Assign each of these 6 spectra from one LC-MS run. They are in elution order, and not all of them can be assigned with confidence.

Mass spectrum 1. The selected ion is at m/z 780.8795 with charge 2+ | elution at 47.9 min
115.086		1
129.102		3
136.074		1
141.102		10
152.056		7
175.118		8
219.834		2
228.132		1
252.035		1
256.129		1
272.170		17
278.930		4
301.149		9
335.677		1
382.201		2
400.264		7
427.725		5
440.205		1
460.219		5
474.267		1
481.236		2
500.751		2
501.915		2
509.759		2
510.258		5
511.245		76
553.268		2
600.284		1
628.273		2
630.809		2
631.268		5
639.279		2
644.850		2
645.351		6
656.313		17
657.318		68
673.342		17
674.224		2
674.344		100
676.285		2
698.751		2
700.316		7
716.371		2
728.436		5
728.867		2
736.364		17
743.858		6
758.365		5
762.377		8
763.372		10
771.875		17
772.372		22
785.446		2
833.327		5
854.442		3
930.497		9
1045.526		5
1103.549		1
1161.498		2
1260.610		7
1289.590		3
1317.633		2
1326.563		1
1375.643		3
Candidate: K[Carbamidomethyl]DSQDSDNTIKPR 0.65; KD[Carbamidomethyl]SQDSDNTIKPR 0.15; [Carbamidomethyl]-KDSQDSDNTIKPR 0.05
Observed mass: 1559.744 Da
Ion assignments for the leading candidate: 175.118 (y1) | 272.170 (y2) | 301.149 (b2) | 400.264 (y3) | 630.809 (y11^2) | 631.268 (b5) | 728.436 (y6) | 771.875 (parent-18^2) | 772.372 (parent-17^2) | 833.327 (b7) | 930.497 (y8) | 1045.526 (y9) | 1161.498 (b10) | 1260.610 (y11) | 1289.590 (b11) | 1375.643 (y12)

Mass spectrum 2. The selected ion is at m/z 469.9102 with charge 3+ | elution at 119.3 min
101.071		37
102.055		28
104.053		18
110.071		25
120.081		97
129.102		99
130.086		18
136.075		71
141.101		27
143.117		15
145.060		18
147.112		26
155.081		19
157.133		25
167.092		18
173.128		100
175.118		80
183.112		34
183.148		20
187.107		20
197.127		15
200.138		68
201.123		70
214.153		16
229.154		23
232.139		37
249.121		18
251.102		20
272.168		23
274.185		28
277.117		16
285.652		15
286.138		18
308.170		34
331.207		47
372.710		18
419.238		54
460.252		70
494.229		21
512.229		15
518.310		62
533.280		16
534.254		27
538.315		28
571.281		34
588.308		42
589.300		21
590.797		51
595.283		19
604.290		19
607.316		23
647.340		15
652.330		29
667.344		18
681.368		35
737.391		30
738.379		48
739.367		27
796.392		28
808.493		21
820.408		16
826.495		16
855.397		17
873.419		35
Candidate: NLLH[Carbamidomethyl]GPMQEVGR 0.65; NLLHGPM[Carbamidomethyl]QEVGR 0.10; anything else 0.25
Observed mass: 1406.709 Da
Ion assignments for the leading candidate: 101.071 (imm. Q) | 102.055 (imm. E) | 104.053 (imm. M) | 110.071 (imm. H) | 175.118 (y1) | 200.138 (a2) | 232.139 (y2) | 285.652 (y5-18^2) | 286.138 (internal EVG) | 331.207 (y3) | 460.252 (y4) | 534.254 (y9^2) | 571.281 (y5-17) | 588.308 (y5) | 590.797 (y10^2) | 647.340 (y11^2) | 820.408 (b7) | 873.419 (y8)

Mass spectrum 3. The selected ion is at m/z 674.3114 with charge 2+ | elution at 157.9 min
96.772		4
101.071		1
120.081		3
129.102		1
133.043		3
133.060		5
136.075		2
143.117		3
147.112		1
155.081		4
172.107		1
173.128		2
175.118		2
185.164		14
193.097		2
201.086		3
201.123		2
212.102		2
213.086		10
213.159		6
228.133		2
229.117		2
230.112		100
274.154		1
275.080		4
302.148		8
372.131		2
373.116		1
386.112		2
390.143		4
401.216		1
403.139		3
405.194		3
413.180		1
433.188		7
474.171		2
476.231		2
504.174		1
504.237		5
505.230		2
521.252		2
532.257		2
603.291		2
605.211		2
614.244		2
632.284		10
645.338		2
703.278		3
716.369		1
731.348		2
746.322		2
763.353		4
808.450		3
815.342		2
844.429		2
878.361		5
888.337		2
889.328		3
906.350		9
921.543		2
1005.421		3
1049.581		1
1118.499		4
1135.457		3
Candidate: VIPGFMAQGGC[Carbamidomethyl]PN 0.99
Precursor error: -2.1 ppm
Backbone bonds with an ion: 7 of 12
Observed mass: 1346.608 Da
Ion assignments: 101.071 (imm. Q) | 120.081 (imm. F) | 133.043 (imm. C(cam)) | 133.060 (y1) | 155.081 (internal PG) | 185.164 (a2) | 212.102 (y2-18) | 213.086 (y2-17) | 213.159 (b2) | 230.112 (y2) | 275.080 (internal GGC[Carbamidomethyl]) | 302.148 (internal PGF) | 372.131 (y3-18) | 373.116 (y3-17) | 390.143 (y3) | 403.139 (internal QGGC[Carbamidomethyl]) | 433.188 (internal PGFM) | 632.284 (internal PGFMAQ) | 645.338 (b6) | 703.278 (y7) | 716.369 (b7) | 844.429 (b8) | 1118.499 (b11) | 1135.457 (y11)

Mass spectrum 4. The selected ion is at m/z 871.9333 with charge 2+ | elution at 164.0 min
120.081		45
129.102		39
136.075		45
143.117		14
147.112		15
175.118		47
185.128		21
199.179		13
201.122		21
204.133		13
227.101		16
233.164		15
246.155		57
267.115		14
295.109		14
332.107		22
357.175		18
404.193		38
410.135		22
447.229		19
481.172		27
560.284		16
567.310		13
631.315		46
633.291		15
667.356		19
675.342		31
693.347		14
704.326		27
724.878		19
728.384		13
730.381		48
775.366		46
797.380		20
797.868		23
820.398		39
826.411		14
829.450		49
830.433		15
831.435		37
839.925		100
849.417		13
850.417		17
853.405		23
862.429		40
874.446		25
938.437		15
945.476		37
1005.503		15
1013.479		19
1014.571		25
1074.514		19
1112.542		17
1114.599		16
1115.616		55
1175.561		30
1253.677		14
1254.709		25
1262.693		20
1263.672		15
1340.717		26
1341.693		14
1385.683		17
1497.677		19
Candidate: M[Oxidation]FDAFTK[Carbamidomethyl]VVAQADAR 0.90
Precursor error: +3.6 ppm
Backbone bonds with an ion: 11 of 14
Observed mass: 1741.852 Da
Ion assignments: 120.081 (imm. F) | 175.118 (y1) | 246.155 (y2) | 267.115 (a2) | 295.109 (b2) | 410.135 (b3) | 481.172 (b4) | 560.284 (y5) | 631.315 (y6) | 667.356 (y12^2) | 724.878 (y13^2) | 730.381 (y7) | 829.450 (y8) | 839.925 (parent-64^2) | 1013.479 (b8) | 1014.571 (y9) | 1112.542 (b9) | 1115.616 (y10) | 1262.693 (y11) | 1497.677 (b13)

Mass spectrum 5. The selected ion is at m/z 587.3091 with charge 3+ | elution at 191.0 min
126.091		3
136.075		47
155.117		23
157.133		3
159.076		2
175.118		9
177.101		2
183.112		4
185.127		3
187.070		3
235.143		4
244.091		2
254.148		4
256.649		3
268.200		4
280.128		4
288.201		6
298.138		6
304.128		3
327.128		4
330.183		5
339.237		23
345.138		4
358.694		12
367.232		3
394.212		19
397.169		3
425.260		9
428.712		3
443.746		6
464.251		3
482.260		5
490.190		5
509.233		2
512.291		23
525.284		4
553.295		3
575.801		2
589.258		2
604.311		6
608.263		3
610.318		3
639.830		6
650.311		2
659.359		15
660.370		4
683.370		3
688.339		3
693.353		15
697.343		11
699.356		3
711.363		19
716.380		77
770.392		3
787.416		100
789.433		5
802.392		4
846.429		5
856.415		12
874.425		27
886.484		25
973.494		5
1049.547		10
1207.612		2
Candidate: ALSID[Dehydrated]AGTYVAGFSHLR 0.50; ALS[Dehydrated]IDAGTYVAGFSHLR 0.40
Observed mass: 1758.905 Da
Ion assignments for the leading candidate: 136.075 (imm. Y) | 157.133 (a2) | 159.076 (internal GT) | 175.118 (y1) | 185.127 (b2) | 254.148 (b3-18) | 256.649 (y4^2) | 280.128 (internal SID[Dehydrated]-18) | 288.201 (y2) | 298.138 (internal SID[Dehydrated]) | 327.128 (internal D[Dehydrated]AGT) | 330.183 (y5^2) | 358.694 (y6^2) | 367.232 (b4-18) | 394.212 (y7^2) | 425.260 (y3) | 443.746 (y8^2) | 464.251 (b5-18) | 482.260 (b5) | 512.291 (y4) | 553.295 (b6) | 575.801 (y10^2) | 604.311 (y11^2) | 610.318 (b7) | 639.830 (y12^2) | 659.359 (y5) | 683.370 (a8) | 688.339 (y13^2) | 693.353 (b8-18) | 699.356 (y6-17) | 711.363 (b8) | 716.380 (y6) | 770.392 (y7-17) | 787.416 (y7) | 846.429 (a9) | 856.415 (b9-18) | 874.425 (b9) | 886.484 (y8) | 973.494 (b10) | 1049.547 (y9) | 1207.612 (y11)

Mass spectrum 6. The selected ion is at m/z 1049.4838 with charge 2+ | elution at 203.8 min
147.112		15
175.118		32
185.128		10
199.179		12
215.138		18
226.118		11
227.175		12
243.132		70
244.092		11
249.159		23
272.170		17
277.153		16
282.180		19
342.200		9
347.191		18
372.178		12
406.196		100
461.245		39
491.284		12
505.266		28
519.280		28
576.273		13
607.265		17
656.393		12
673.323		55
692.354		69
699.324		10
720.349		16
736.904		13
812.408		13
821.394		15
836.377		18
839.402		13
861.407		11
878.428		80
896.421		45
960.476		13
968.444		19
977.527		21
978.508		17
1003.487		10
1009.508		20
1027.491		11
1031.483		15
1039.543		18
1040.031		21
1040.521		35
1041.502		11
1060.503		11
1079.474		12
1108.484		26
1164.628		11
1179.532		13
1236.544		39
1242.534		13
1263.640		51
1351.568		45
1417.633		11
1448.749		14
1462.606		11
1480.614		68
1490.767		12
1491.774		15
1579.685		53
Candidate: IEYIVEDGAS[Formyl]DWPTFAEK 0.90
Precursor error: -2.3 ppm
Backbone bonds with an ion: 12 of 17
Observed mass: 2096.953 Da
Ion assignments: 147.112 (y1) | 215.138 (a2) | 243.132 (b2) | 244.092 (internal DGA) | 249.159 (internal YI-28) | 277.153 (internal YI) | 342.200 (internal IVE) | 347.191 (y3) | 406.196 (b3) | 491.284 (a4) | 505.266 (internal EYIV) | 519.280 (b4) | 692.354 (y6) | 861.407 (y7-17) | 878.428 (y7) | 1108.484 (y9) | 1179.532 (y10) | 1236.544 (y11) | 1351.568 (y12) | 1462.606 (y13-18) | 1480.614 (y13) | 1579.685 (y14)

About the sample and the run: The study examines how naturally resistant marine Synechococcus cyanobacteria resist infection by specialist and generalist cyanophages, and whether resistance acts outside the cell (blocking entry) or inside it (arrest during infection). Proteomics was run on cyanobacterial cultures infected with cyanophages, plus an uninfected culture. Sample details: organism: Synechococcus; treatment: cyanophage infection. Digestion protease: trypsin. Mass spectrometer Q Exactive, fragmentation HCD.